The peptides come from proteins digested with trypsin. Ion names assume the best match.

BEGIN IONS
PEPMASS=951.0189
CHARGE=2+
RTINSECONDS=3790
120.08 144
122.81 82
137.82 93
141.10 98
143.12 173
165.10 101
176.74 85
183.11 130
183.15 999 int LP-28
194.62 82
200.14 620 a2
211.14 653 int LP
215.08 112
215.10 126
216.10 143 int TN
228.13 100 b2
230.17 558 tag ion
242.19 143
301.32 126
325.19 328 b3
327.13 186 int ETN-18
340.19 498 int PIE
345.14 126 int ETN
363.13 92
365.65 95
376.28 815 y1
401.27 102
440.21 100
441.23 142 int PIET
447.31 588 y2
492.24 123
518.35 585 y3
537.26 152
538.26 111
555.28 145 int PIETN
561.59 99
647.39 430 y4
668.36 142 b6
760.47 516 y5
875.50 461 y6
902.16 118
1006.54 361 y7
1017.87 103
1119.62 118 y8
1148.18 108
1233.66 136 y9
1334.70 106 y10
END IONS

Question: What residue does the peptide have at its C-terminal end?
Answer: Lysine [K].

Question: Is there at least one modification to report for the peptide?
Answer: Yes, the peptide has a TMT 6/10/11-plex tag on K15.

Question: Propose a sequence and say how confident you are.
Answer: NLPIETNIMDLEAAK[TMT6plex]
Match confidence: 0.99